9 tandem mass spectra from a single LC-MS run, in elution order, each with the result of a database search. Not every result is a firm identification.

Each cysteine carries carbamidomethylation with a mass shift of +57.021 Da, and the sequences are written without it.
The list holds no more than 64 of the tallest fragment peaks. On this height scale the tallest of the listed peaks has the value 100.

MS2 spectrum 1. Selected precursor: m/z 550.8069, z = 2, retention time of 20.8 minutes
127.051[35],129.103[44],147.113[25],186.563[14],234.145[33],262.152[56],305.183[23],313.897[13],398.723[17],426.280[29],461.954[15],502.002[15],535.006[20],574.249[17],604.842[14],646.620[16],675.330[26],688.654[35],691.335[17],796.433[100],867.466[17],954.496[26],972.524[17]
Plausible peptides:
#1 VRAVPTGDASK (good, 90%)
Precursor mass error: +0.6 ppm; Source protein: Filamin-A (Flna, Q8BTM8); Taxon: Mus musculus
Ions assigned:
ion	m/z
y1	147.11
y2	234.15
y3	305.18
y7	675.33
b4	426.28
b8	796.43
b8 2+	398.72
b9	867.47
b10	954.50
y1-H2O	129.10

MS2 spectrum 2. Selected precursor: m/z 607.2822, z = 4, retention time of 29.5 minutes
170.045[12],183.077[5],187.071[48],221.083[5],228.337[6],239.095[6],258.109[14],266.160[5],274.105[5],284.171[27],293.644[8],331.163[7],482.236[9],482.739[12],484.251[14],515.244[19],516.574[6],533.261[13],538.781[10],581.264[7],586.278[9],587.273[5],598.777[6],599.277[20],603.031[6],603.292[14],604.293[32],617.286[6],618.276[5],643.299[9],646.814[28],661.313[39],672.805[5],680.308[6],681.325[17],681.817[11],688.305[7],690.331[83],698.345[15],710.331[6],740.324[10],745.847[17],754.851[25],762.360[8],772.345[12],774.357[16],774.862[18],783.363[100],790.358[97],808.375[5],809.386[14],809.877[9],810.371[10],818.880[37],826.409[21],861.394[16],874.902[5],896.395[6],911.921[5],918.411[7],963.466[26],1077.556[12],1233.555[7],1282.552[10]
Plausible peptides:
#1 KSDTTAGEAGESSELHQVDAEHK (firm, 99%)
Precursor mass error: +0.1 ppm; Source protein: EH domain-binding protein 1-like protein 1 (Ehbp1l1, Q99MS7); Taxon: Mus musculus
Ions assigned:
ion	m/z
y2	284.17
y4	484.25
y5	599.28
y6	698.35
y7	826.41
y8	963.47
y8 2+	482.24
y9 2+	538.78
y10 2+	603.29
y11 2+	646.81
y12 2+	690.33
y13 2+	754.85
y14 2+	783.36
y15 2+	818.88
y17 2+	911.92
b3	331.16
b5	533.26
b6	604.29
b7	661.31
b8	790.36
b9	861.39
b10	918.41
y2-H2O	266.16
y5-H2O	581.26
y6-NH3	681.33
y7-NH3	809.39
y12-NH3 2+	681.82
y13-H2O 2+	745.85
y14-H2O 2+	774.36
y15-H2O 2+	809.88
y15-NH3 2+	810.37
b5-H2O	515.24
b6-H2O	586.28
b6-NH3	587.27
b6-H2O 2+	293.64
b7-H2O	643.30
b8-H2O	772.35
a8	762.36
parent-NH3 4+	603.03
internal GE	187.07
internal AGE	258.11
internal GES	274.11
y14-H2O 2+ 13C	774.86

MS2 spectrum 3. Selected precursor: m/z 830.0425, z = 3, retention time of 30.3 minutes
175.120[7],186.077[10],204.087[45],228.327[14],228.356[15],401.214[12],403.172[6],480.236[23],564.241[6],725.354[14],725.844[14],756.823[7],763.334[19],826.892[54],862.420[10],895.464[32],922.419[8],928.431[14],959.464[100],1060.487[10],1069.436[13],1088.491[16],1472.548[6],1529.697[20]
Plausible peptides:
#1 GKTSSPSPSSSGPDQEPVSM[Oxidation]QPER (good, 90%)
Precursor mass error: -5.1 ppm; Source protein: Src-like-adapter 2 (Sla2, Q8R4L0); Taxon: Mus musculus
Ions assigned:
ion	m/z
y1	175.12
y3	401.21
y6	763.33
y7	862.42
y8	959.46
y8 2+	480.24
y9	1088.49
y17 2+	922.42
b12	1060.49
b16	1529.70
y8-CH4SO	895.46
b8-NH3	725.35
b16-NH3 2+	756.82

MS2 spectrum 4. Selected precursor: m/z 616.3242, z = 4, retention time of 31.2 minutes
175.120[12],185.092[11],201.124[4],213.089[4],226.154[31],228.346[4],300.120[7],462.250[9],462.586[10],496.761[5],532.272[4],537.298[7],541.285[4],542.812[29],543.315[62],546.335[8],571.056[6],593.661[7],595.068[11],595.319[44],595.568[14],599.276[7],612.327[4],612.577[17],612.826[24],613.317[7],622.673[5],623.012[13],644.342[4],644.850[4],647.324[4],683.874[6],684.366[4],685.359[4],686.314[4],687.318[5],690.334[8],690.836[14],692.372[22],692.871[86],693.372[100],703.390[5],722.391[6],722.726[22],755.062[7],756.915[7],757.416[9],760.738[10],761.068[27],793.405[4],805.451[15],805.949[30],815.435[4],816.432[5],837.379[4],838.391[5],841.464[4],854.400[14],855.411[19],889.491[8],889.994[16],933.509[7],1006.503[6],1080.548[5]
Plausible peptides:
#1 SPDGNKSPAPKPSDLRPGDVSGKR (good, 90%)
Precursor mass error: +0.1 ppm; Source protein: Caldesmon 1 (Cald1, E9QA15); Taxon: Mus musculus
Ions assigned:
ion	m/z
y1	175.12
y5	546.34
y8	815.44
y10 2+	542.81
y13 2+	692.37
b2	185.09
b3	300.12
b6	599.28
b7	686.31
b9	854.40
b22 2+	1080.55
y6-NH3	644.34
b9-NH3	837.38

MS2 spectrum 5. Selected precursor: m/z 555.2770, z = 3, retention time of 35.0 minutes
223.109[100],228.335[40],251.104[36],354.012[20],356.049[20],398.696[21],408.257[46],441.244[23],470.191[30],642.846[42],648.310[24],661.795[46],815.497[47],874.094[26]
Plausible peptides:
#1 SYEPQEDPGVKSVTK (tentative, 60%)
Ions assigned:
ion	m/z
y8	815.50
y8 2+	408.26
y12 2+	642.85
b2	251.10
a2	223.11
internal PQED	470.19

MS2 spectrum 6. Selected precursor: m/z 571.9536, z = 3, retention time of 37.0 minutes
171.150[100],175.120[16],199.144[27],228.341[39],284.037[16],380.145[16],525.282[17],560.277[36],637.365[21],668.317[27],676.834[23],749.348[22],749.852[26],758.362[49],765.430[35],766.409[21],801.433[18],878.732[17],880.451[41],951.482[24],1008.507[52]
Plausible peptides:
#1 VVYDTQGADGASGKAFK (good, 90%)
Precursor mass error: +1.2 ppm; Source protein: Ras-related protein Rab-27B (Rab27b, Q99P58); Taxon: Mus musculus
Ions assigned:
ion	m/z
y6	637.37
y8	765.43
y9	880.45
y10	951.48
y11	1008.51
y14 2+	676.83
y15 2+	758.36
b2	199.14
y14-NH3 2+	668.32
y15-H2O 2+	749.35
y15-NH3 2+	749.85
b5-H2O	560.28
a2	171.15
internal YDT	380.15

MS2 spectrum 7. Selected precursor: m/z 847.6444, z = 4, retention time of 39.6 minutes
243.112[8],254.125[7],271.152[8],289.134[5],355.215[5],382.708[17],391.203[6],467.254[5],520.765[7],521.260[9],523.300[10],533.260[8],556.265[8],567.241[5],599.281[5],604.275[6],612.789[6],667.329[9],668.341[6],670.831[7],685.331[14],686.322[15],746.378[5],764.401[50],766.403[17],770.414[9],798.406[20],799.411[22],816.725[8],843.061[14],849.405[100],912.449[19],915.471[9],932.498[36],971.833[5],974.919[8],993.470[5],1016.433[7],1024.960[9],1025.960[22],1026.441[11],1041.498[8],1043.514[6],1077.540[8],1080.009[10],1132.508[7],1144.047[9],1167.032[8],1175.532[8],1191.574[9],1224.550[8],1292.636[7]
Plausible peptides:
#1 NRPETSLNQSNVTTEDM[Oxidation]YTNGSPAPGSPAHAK (good, 90%)
Precursor mass error: +1.5 ppm; Source protein: 55 kDa erythrocyte membrane protein (Mpp1, P70290); Taxon: Mus musculus
Ions assigned:
ion	m/z
y3	355.22
y5	523.30
y8	764.40
y8 2+	382.71
y10	932.50
b2	271.15
b6	685.33
b7	798.41
b8	912.45
b9 2+	520.77
b12 2+	670.83
y10-NH3	915.47
b2-NH3	254.13
b6-H2O	667.33
b7-NH3 2+	391.20
b11-NH3	1224.55
b11-NH3 2+	612.79
a7	770.41

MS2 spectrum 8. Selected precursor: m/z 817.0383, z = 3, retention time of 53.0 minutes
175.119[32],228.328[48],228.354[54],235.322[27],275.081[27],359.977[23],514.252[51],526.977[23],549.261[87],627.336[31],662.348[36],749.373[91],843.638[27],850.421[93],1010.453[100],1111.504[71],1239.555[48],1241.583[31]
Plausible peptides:
#1 LSTETINCYQQTCTSLSATDR (good, 90%)
Precursor mass error: +1.4 ppm
Ions assigned:
ion	m/z
y1	175.12
y5	549.26
y6	662.35
y7	749.37
y8	850.42
y9	1010.45
y10	1111.50
y11	1239.56
b5-H2O	514.25
b6-H2O	627.34
internal NC	275.08

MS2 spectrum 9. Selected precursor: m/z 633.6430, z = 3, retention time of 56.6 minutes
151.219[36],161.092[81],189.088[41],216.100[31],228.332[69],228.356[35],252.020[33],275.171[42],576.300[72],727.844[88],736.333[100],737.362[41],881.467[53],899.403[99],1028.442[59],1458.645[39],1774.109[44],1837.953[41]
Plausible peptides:
#1 TSAEKLLQEYCAETGAK (good, 90%)
Precursor mass error: -1.0 ppm; Source protein: 1-phosphatidylinositol 4,5-bisphosphate phosphodiesterase gamma-2 (Plcg2, Q8CIH5); Taxon: Mus musculus
Ions assigned:
ion	m/z
y3	275.17
y6	576.30
y7	736.33
y8	899.40
y9	1028.44
b2	189.09
a2	161.09

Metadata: Source organism: Mus musculus. Digest: trypsin. The measurements used Orbitrap Exploris 480 as the mass spectrometer and HCD for fragmentation.